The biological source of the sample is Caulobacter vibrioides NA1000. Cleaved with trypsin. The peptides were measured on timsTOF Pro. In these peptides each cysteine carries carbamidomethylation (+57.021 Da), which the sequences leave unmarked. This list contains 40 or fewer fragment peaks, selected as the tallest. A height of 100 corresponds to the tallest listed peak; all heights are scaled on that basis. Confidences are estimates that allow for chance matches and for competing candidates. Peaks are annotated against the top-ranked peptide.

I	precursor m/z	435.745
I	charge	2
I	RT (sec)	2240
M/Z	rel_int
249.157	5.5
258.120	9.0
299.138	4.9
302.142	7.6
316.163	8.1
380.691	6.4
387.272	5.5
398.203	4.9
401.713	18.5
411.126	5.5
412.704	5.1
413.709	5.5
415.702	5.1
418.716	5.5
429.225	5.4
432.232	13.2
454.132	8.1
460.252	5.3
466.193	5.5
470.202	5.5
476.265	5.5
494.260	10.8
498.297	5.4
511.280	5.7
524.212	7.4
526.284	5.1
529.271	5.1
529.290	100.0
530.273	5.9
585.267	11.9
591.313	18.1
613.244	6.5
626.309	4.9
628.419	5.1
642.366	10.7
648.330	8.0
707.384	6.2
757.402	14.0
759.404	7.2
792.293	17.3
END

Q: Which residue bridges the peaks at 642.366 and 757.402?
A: With a residue mass of 115.027, aspartate (D) matches the gap of 115.036.

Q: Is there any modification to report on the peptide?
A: None to report.

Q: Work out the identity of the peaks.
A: 432.23 y3; 529.29 y4; 642.37 y5; 757.40 y6; 511.28 y4-H2O

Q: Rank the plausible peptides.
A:
1) LDLPAWR	confident